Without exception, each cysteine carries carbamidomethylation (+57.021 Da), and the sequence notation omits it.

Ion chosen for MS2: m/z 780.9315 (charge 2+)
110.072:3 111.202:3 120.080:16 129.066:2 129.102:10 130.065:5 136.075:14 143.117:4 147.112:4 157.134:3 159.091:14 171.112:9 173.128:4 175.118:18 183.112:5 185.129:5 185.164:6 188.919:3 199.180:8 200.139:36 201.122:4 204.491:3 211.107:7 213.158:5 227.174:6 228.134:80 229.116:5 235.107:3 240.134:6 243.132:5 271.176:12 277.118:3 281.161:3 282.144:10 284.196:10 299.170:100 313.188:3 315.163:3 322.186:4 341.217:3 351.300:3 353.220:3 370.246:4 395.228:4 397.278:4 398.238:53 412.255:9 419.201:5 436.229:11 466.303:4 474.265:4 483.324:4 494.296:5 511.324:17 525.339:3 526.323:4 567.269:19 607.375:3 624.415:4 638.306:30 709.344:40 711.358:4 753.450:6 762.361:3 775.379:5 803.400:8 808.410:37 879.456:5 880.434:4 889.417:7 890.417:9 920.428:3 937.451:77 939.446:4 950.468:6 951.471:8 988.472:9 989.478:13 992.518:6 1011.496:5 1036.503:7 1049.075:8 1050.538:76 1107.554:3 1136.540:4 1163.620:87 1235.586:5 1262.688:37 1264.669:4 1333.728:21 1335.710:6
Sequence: NLAVIIEVAAMNFR
Reliability: 99%
Mods: none | Elemental formula: C70H117N19O19S | Calculated monoisotopic mass: 1559.8494 Da | Mass error: -0.6 ppm | Matched intensity: 77% | Bonds covered: 12 of 13 | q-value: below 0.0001 | Source protein: HPr kinase/phosphorylase (hprK, A0ABM5M1I9) | Protein positions: 270-283 | Species: Bacillus atrophaeus | Stretches of unproven order: N1-L2
Annotation: [(120.08, "immonium F"), (143.12, "internal-AV-CO"), (157.13, "internal-LA-CO"), (171.11, "internal-AV"), (175.12, "y1"), (185.13, "internal-LA"), (185.16, "internal-VI-CO"), (199.18, "internal-II-CO"), (200.14, "a2"), (201.12, "internal-EV-CO"), (211.11, "b2-NH3"), (213.16, "internal-VI"), (227.17, "internal-II"), (228.13, "b2"), (229.12, "internal-EV"), (243.13, "internal-IE"), (271.18, "a3"), (281.16, "b3-H2O"), (282.14, "b3-NH3"), (284.20, "internal-LAV"), (299.17, "b3"), (322.19, "y2"), (370.25, "a4"), (397.28, "internal-LAVI"), (398.24, "b4"), (419.20, "y3-NH3"), (436.23, "y3"), (483.32, "a5"), (494.30, "b5-NH3"), (511.32, "b5"), (567.27, "y4"), (607.38, "b6-NH3"), (638.31, "y5"), (709.34, "y6"), (753.45, "b7"), (808.41, "y7"), (920.43, "y8-NH3"), (937.45, "y8"), (1050.54, "y9"), (1163.62, "y10"), (1262.69, "y11"), (1333.73, "y12")]

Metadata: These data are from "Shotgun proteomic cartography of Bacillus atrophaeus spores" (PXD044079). The biological source of the sample is Bacillus atrophaeus ATCC 9372. Experimental condition: strain: ATCC 9372; material: spores; extract: SDS-PAGE single band, trypsin digest. The protein sample was treated with trypsin for digestion. These spectra were measured on Q Exactive HF.